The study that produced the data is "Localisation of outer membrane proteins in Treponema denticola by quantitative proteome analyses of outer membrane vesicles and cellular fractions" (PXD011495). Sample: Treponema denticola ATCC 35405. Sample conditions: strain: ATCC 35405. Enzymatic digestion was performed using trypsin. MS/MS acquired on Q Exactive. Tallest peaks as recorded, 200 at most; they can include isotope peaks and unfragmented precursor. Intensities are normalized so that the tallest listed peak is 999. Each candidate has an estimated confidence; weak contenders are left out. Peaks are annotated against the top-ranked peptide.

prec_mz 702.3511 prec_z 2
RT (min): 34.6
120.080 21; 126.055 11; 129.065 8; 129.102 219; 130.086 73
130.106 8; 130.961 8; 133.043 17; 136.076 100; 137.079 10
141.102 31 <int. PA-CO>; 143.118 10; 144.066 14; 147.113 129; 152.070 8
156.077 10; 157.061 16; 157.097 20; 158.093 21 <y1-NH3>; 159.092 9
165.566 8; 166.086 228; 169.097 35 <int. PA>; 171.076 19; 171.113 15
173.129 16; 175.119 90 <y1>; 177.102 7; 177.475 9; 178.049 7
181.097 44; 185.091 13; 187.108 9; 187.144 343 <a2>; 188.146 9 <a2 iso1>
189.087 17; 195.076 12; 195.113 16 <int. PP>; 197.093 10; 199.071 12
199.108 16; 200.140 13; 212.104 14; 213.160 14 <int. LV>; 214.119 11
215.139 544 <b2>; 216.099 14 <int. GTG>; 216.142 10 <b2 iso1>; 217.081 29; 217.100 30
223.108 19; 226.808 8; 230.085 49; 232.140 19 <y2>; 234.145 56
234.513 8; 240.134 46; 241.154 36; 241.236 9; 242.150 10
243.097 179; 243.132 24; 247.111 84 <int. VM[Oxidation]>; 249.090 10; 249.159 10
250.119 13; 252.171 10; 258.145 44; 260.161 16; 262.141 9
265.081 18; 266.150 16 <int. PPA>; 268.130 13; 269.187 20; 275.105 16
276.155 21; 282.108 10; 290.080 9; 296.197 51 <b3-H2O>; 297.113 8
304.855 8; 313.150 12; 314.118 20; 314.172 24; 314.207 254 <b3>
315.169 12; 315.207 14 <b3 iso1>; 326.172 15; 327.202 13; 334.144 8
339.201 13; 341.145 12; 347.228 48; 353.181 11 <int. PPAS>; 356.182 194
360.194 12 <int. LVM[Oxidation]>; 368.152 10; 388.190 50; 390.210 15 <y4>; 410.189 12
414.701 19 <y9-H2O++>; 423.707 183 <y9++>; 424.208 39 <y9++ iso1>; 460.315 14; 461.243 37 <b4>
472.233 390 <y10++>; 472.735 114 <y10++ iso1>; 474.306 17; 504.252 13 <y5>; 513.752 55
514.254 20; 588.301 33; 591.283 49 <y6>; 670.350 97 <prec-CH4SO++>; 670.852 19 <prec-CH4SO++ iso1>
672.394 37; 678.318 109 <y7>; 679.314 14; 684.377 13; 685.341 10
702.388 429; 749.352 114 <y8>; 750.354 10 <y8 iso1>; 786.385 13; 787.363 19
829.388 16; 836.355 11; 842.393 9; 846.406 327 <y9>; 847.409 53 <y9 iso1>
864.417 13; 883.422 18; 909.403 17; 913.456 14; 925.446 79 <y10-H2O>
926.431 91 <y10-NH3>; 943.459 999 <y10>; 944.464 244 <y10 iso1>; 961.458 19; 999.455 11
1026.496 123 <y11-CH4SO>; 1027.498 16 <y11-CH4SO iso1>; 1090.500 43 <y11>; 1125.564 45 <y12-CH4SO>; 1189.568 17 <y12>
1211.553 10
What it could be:
- TLVM[Oxidation]PPASSNGTGR (99%)
Elemental formula: C57H98N18O21S; Matched intensity: 60%; Bonds covered: 11 of 13; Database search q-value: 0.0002; Observed mass: 1402.688 Da